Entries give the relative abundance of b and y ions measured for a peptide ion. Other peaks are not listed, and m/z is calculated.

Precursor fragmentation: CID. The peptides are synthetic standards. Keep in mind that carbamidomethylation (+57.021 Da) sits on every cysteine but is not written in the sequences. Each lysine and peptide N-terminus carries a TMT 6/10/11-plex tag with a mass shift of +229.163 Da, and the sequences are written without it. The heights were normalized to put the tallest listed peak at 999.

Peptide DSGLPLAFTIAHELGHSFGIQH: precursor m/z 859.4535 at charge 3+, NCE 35
345.20;39 [b1] 413.20;26 [y7 2+]
432.23;39 [b2] 441.71;26 [y8 2+]
454.24;66 [y4] 489.25;92 [b3]
498.26;26 [y9 2+] 601.31;105 [y5]
602.33;237 [b4] 631.31;118 [y11 2+]
666.83;53 [y12 2+] 688.34;145 [y6]
699.39;26 [b5] 723.37;171 [y13 2+]
773.89;92 [y14 2+] 791.43;552 [b13 2+]
812.47;158 [b6] 825.40;131 [y7]
847.43;210 [y15 2+] 847.97;131 [b14 2+]
876.48;171 [b15 2+] 882.42;237 [y8]
883.51;276 [b7] 945.01;289 [b16 2+]
988.53;131 [b17 2+] 995.51;276 [y9]
1030.58;79 [b8] 1062.06;158 [b18 2+]
1073.07;26 [y20 2+] 1090.57;158 [b19 2+]
1116.58;66 [y21 2+] 1124.55;145 [y10]
1131.62;26 [b9] 1147.11;710 [b20 2+]
1211.14;999 [b21 2+] 1244.71;79 [b10]
1261.61;145 [y11] 1315.75;131 [b11]
1332.64;145 [y12] 1445.73;13 [y13]
1452.80;13 [b12] 1694.93;26 [b14]

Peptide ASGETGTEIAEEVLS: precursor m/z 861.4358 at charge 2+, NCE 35
301.21;222 [b1] 574.30;888 [b4]
647.32;111 [y6] 675.35;111 [b5]
760.41;333 [y7] 833.42;999 [b7]
962.46;333 [b8] 1075.55;777 [b9]
1146.58;555 [b10] 1148.57;111 [y11]
1275.63;222 [b11] 1404.67;222 [b12]

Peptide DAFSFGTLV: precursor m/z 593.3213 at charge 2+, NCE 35
231.17;167 [y2] 536.31;583 [y5]
563.30;333 [b3] 623.34;167 [y6]
650.33;416 [b4] 797.40;167 [b5]
854.42;83 [b6] 955.47;999 [b7]

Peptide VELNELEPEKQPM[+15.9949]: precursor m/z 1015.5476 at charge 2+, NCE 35
458.28;50 [b2] 571.37;50 [b3]
685.41;50 [b4] 748.42;50 [y4]
814.45;150 [b5] 820.47;200 [b10 2+]
884.50;999 [b11 2+] 927.53;150 [b6]
933.02;25 [b12 2+] 974.52;425 [y6]
1056.58;425 [b7] 1103.56;50 [y7]
1216.64;50 [y8] 1282.67;75 [b9]
1639.93;25 [b10] 1767.99;25 [b11]

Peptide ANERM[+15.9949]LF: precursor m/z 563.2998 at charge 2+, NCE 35
166.09;40 [y1] 279.17;60 [y2]
301.21;130 [b1] 350.70;360 [b4 2+]
413.20;10 [y6 2+] 415.25;440 [b2]
424.22;420 [b5 2+] 426.21;70 [y3]
480.76;999 [b6 2+] 544.29;559 [b3]
582.31;310 [y4] 700.39;150 [b4]
711.35;70 [y5] 825.39;80 [y6]
960.51;30 [b6]

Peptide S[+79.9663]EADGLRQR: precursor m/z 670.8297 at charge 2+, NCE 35
286.68;10 [y4 2+] 303.18;20 [y2]
397.17;40 [b1] 459.28;20 [y3]
472.75;10 [y8 2+] 526.21;50 [b2]
572.36;80 [y4] 583.77;30 [b8 2+]
597.25;40 [b3] 629.38;999 [y5]
712.28;559 [b4] 744.41;30 [y6]
815.45;70 [y7] 882.38;20 [b6]
944.49;40 [y8] 1038.48;10 [b7]
1166.54;30 [b8]

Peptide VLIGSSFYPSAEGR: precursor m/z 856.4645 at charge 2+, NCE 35
329.24;380 [b1] 361.18;10 [y3]
432.22;20 [y4] 442.32;500 [b2]
519.25;10 [y5] 555.41;340 [b3]
612.43;140 [b4] 616.30;280 [y6]
699.46;120 [b5] 779.37;160 [y7]
786.49;130 [b6] 926.44;140 [y8]
933.56;190 [b7] 1013.47;170 [y9]
1096.62;450 [b8] 1100.50;190 [y10]
1157.52;999 [y11] 1193.68;10 [b9]
1270.61;440 [y12] 1280.71;30 [b10]
1351.75;20 [b11] 1383.69;529 [y13]
1480.79;130 [b12] 1537.81;30 [b13]

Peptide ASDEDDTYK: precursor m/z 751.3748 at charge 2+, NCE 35
301.21;90 [b1] 376.28;290 [y1]
388.24;40 [b2] 435.72;10 [y5 2+]
500.25;20 [y6 2+] 503.27;659 [b3]
539.34;130 [y2] 557.76;20 [y7 2+]
601.27;20 [y8 2+] 632.31;190 [b4]
640.39;999 [y3] 755.41;90 [y4]
862.36;809 [b6] 870.44;110 [y5]
963.41;130 [b7] 999.48;450 [y6]
1114.51;60 [y7] 1126.47;90 [b8]
1201.54;140 [y8]